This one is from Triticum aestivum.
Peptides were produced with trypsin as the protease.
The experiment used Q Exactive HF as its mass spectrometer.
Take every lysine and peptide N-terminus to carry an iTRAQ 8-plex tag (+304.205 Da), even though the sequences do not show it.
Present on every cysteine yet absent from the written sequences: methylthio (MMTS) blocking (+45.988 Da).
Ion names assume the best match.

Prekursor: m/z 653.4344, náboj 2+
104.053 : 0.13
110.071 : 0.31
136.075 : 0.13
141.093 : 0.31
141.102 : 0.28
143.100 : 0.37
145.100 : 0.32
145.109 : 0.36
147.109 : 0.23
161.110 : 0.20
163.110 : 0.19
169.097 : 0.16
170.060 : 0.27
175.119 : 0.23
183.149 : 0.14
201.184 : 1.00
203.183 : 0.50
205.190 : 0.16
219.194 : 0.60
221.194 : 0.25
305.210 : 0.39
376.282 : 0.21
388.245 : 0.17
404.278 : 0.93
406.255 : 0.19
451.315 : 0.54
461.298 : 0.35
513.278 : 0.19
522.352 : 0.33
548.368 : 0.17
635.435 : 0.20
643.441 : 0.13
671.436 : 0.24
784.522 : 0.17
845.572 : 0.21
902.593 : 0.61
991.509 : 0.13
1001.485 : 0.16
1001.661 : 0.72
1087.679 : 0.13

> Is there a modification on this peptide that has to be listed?
Negative.

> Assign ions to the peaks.
305.210	cleaved tag
376.282	a(1)
404.278	b(1)
451.315	y(1)
461.298	b(2)
522.352	y(2)
635.435	y(3)
643.441	a(4)
671.436	b(4)
784.522	b(5)
845.572	y(5)
902.593	y(6)

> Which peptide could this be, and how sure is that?
VGPIIAK (90%)

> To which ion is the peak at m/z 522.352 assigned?
The ion observed at m/z 522.352 is y(2). It represents the last 2 residues (AK), charge 1+.

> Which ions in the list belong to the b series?
b1, b2, b4 and b5.

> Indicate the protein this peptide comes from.
STI1 domain-containing protein (CFC21_085744, A0A9R1L8X7), residues 468 to 474; number of other genes with the same peptide: 2.